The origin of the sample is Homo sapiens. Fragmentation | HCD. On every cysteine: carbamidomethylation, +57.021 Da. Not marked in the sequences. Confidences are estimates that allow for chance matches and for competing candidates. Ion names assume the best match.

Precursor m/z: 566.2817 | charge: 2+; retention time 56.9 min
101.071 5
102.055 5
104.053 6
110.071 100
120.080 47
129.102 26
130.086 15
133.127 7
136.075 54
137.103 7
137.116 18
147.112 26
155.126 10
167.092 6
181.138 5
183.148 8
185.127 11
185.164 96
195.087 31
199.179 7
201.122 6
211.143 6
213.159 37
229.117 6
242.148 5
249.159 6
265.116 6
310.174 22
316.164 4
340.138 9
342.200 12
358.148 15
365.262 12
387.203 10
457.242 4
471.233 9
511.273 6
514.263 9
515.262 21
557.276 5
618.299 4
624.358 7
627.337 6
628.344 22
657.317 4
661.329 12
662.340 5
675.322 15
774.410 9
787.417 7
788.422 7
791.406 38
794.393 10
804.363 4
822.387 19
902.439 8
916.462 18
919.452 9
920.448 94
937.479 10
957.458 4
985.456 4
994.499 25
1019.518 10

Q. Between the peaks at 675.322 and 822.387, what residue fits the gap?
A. Measured gap 147.065 versus residue mass 147.068: a match to phenylalanine (F).

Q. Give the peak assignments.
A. y1 +K at 147.112, y2 +Y at 310.174, y3 +F at 457.242, y4 +G at 514.263, y5 +F at 661.329, y6 +I at 774.410, y7 +Y at 937.479, y8 +G at 994.499, b2 +HG at 195.087, b3 +Y at 358.148, b4 +I at 471.233, b5 +F at 618.299, b6 +G at 675.322, b7 +F at 822.387, b8 +Y at 985.456, y1-H2O at 129.102, y1-NH3 at 130.086, y7-NH3 at 920.448, b3-H2O at 340.138, b6-H2O at 657.317, a2 at 167.092, a7 at 794.393, a8 at 957.458, p-H2O²⁺ at 557.276, imm. H at 110.071, imm. F at 120.080, imm. Y at 136.075

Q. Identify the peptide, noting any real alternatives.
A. HGYIFGFYK
How sure: firm, 99%

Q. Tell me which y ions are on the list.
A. y1, y2, y3, y4, y5, y6, y7 and y8.